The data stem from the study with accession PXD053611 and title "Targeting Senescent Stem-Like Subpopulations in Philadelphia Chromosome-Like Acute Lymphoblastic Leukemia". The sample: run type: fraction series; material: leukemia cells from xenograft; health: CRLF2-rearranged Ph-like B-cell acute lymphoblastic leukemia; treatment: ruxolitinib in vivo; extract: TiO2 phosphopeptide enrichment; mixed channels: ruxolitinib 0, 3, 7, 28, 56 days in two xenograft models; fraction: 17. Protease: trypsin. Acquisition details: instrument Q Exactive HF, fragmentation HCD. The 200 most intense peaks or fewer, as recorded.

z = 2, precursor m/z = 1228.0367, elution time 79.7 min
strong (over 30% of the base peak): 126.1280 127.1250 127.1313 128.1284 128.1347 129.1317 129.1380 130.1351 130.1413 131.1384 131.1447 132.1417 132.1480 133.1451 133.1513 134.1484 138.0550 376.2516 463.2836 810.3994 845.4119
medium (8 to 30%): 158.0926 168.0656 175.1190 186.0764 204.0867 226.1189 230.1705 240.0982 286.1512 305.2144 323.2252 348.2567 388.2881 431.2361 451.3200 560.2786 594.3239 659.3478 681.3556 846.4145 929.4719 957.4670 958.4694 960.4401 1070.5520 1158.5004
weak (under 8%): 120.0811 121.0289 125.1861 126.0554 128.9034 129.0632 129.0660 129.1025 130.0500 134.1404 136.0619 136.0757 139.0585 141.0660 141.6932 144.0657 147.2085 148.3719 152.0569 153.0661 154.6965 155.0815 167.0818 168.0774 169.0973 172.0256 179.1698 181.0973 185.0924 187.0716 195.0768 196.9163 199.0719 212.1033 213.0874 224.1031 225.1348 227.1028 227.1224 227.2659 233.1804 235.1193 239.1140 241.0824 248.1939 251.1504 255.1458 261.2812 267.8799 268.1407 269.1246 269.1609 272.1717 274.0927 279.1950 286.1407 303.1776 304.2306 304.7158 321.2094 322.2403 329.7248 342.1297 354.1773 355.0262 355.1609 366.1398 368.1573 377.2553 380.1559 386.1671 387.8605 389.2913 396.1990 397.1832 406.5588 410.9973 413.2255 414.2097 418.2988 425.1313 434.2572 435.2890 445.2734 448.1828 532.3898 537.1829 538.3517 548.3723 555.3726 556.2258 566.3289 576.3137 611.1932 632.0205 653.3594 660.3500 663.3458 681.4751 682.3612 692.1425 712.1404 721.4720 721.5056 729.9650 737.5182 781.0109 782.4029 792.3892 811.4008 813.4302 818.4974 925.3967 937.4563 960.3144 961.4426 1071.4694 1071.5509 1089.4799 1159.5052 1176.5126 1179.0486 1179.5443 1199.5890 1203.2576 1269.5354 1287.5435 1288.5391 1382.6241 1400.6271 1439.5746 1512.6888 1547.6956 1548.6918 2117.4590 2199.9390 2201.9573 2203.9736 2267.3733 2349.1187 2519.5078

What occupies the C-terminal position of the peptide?
Arginine, written R.

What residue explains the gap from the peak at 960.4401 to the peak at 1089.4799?
The gap equals 129.0398 and corresponds to glutamate (E), which has a residue mass of 129.0426.

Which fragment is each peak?
- 120.0811: Imm-F
- 126.1280: reporter ion
- 127.1250: reporter ion
- 127.1313: reporter ion
- 128.1284: reporter ion
- 128.1347: reporter ion
- 129.1317: reporter ion
- 129.1380: reporter ion
- 130.1351: reporter ion
- 130.1413: reporter ion
- 131.1384: reporter ion
- 131.1447: reporter ion
- 132.1417: reporter ion
- 132.1480: reporter ion
- 133.1451: reporter ion
- 133.1513: reporter ion
- 134.1404: reporter ion
- 134.1484: reporter ion
- 158.0926: y1-NH3
- 175.1190: y1
- 187.0716: int(GE)
- 286.1407: int(GEV)
- 286.1512: y2-NH3
- 303.1776: y2
- 305.2144: whole tag
- 348.2567: a1
- 368.1573: int(EQQ-H2O)
- 376.2516: b1
- 377.2553: b1 M+1
- 386.1671: int(EQQ)
- 413.2255: y3-H2O
- 414.2097: y3-NH3
- 431.2361: y3
- 435.2890: a2
- 445.2734: b2-H2O
- 463.2836: b2
- 560.2786: y4
- 566.3289: a3
- 576.3137: b3-H2O
- 594.3239: b3
- 653.3594: a4
- 659.3478: y5
- 660.3500: y5 M+1
- 663.3458: b4-H2O
- 681.3556: b4
- 682.3612: b4 M+1
- 782.4029: a5
- 792.3892: b5-H2O
- 810.3994: b5
- 811.4008: b5 M+1
- 845.4119: y7
- 846.4145: y7 M+1
- 929.4719: a6
- 957.4670: b6
- 958.4694: b6 M+1
- 960.4401: y8
- 961.4426: y8 M+1
- 1070.5520: b7
- 1071.4694: y9-H2O
- 1071.5509: b7 M+1
- 1089.4799: y9
- 1158.5004: y10-H3PO4
- 1159.5052: y10-H3PO4 M+1
- 1179.0486: precursor-H3PO4²⁺
- 1179.5443: precursor-H3PO4²⁺ M+1
- 1199.5890: b8
- 1287.5435: y11-H3PO4
- 1288.5391: y11-H3PO4 M+1
- 1400.6271: y12-H3PO4
- 1512.6888: b11-H3PO4
- 1547.6956: y13-H3PO4
- 1548.6918: y13-H3PO4 M+1

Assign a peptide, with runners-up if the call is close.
{"(tmtpro)-ASMSEFLES(ph)EDGEVEQQR": "99%"}

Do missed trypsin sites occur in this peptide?
No missed cleavages.